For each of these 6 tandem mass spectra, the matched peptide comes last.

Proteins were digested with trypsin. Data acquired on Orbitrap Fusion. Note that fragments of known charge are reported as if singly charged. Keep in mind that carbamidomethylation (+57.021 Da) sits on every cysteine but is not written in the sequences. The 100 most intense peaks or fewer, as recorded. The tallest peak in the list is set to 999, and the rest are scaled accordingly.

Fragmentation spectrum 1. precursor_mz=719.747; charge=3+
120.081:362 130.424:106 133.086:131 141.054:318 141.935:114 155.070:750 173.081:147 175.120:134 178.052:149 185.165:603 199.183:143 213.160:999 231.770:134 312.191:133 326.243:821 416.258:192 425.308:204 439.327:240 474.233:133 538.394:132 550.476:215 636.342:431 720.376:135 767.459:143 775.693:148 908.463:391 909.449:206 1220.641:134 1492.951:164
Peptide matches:
- VLLVLLPLTSAEGSQGYLQR (confidence 0.90)
What each peak is:
175.12 → y1
185.17 → a2
213.16 → b2
312.19 → internal-PLT
326.24 → b3
416.26 → y3
425.31 → b4
439.33 → internal-LLVL
538.39 → b5
636.34 → y5
908.46 → y8

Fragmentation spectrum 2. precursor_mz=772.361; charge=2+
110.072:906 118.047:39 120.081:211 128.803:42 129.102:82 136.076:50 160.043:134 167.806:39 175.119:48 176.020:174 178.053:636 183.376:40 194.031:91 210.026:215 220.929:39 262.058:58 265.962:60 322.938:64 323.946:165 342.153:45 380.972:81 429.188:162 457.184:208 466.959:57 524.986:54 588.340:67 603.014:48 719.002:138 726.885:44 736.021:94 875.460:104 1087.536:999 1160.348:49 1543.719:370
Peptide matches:
- DGFHPDSAEGSVGLR (confidence 0.90)
What each peak is:
110.07 → immonium H
120.08 → immonium F
175.12 → y1
342.15 → internal-GFH
429.19 → a4
457.18 → b4
588.34 → y6
875.46 → y9
1087.54 → y11
1543.72 → p

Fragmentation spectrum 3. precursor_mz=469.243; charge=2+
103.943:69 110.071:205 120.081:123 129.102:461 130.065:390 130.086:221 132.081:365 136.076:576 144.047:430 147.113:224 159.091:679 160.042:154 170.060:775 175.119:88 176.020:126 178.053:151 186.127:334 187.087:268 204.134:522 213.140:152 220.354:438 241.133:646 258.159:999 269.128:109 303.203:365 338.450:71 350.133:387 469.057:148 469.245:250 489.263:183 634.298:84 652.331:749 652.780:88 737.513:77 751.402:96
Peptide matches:
- WVYADVGK (confidence 0.99)
What each peak is:
129.10 → y1-H2O
130.09 → y1-NH3
136.08 → immonium Y
147.11 → y1
159.09 → immonium W
204.13 → y2
258.16 → a2
303.20 → y3
350.13 → internal-YAD
469.25 → p²⁺
489.26 → y5
652.33 → y6
751.40 → y7

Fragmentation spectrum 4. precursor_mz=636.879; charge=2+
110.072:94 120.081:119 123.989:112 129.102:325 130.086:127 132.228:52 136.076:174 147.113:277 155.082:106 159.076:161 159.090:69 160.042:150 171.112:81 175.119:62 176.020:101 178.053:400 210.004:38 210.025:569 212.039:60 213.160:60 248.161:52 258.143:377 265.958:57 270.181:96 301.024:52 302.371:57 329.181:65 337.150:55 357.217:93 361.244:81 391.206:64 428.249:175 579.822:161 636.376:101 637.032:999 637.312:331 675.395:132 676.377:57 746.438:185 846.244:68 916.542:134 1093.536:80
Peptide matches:
- SAVVAVAGSAVITK (confidence 0.99)
What each peak is:
129.10 → y1-H2O
130.09 → y1-NH3
147.11 → y1
159.08 → b2
248.16 → y2
258.14 → b3
270.18 → internal-AVV
357.22 → b4
361.24 → y3
428.25 → b5
675.40 → y7
746.44 → y8
916.54 → y10

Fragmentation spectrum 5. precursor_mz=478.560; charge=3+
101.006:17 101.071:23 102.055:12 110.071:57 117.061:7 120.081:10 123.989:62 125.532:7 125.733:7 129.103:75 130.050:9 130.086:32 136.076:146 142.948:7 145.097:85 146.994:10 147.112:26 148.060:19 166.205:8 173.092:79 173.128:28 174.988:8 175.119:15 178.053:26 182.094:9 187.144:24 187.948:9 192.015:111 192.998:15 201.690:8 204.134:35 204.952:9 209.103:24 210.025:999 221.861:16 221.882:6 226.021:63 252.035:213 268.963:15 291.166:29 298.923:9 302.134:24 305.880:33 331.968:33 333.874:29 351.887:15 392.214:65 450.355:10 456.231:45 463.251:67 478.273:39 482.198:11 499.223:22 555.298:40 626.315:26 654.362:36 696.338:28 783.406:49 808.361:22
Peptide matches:
- TPHASADQYATSGK (confidence 0.90)
What each peak is:
101.07 → immonium Q
110.07 → immonium H
129.10 → y1-H2O
130.09 → y1-NH3
136.08 → immonium Y
147.11 → y1
204.13 → y2
291.17 → y3
392.21 → y4
463.25 → y5
626.32 → y6
808.36 → b8

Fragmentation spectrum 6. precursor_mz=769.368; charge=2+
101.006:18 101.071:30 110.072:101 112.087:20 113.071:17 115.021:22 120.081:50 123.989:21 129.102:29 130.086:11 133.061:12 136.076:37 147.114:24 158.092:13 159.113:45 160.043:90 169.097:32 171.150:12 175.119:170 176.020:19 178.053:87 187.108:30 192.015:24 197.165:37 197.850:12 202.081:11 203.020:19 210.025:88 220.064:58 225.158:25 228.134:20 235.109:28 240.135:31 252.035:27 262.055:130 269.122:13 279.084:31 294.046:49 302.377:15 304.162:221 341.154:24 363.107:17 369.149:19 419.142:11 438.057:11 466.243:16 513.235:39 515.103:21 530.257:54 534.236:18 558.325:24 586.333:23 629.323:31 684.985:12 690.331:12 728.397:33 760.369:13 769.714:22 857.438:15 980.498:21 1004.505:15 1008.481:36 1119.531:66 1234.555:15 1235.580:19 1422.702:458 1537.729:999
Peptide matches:
- DFRDFEVVPEER (confidence 0.99)
What each peak is:
112.09 → immonium R-NH3
120.08 → immonium F
158.09 → y1-NH3
175.12 → y1
235.11 → a2
304.16 → y2
513.24 → y4-NH3
530.26 → y4
534.24 → b4
629.32 → y5
728.40 → y6
760.37 → p-H2O²⁺
857.44 → y7
1004.51 → y8
1008.48 → b8
1119.53 → y9
1422.70 → y11
1537.73 → p